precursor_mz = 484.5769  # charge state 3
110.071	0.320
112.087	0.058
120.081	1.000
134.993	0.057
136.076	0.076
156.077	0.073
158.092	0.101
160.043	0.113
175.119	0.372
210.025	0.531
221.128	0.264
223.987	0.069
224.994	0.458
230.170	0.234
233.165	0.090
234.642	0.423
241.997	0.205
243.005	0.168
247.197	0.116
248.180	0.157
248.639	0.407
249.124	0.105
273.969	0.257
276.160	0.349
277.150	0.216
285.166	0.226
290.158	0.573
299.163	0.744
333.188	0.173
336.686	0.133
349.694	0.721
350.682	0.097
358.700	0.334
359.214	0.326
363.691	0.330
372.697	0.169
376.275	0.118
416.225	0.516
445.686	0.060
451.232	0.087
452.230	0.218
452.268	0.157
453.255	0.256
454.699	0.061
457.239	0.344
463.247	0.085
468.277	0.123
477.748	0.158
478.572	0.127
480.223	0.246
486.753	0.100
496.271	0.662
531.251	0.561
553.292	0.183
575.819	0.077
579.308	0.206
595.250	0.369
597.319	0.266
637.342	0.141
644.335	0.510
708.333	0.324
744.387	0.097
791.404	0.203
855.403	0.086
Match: (tmt)-EHTFLDM(ox)GTR [secure]
Modified residues: a TMT 6/10/11-plex tag on the N-terminus and oxidation on M7
Formula: C59[13C]4H99N16[15N]O20S
Monoisotopic mass: 1450.7078 Da
Mass error: +0.8 ppm
Matched intensity: 60%
Cleavages seen: 8 of 9
Annotation: 110.071 imm(H) | 112.087 imm(R-NH3) | 120.081 imm(F) | 158.092 y1-NH3 | 175.119 y1 | 221.128 TF-CO internal | 230.170 whole tag | 248.639 b2^2 | 249.124 TF internal | 290.158 b3-H2O^2 | 299.163 b3^2 | 333.188 y3 | 359.214 b1 | 363.691 b4-H2O^2 | 372.697 b4^2 | 416.225 y4-CH4SO | 463.247 p-CH4SO^3 | 468.277 a2 | 477.748 b6-H2O^2 | 478.572 p-H2O^3 | 480.223 y4 | 486.753 b6^2 | 496.271 b2 | 531.251 y5-CH4SO | 579.308 b3-H2O | 595.250 y5 | 597.319 b3 | 644.335 y6-CH4SO | 708.333 y6 | 744.387 b4 | 791.404 y7-CH4SO | 855.403 y7

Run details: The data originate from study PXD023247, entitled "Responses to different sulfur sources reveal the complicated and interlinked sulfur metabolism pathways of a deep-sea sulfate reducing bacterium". Organism: Oceanidesulfovibrio marinus. Cleaved with trypsin. Fragmentation was carried out by HCD, with Q Exactive Plus as the instrument.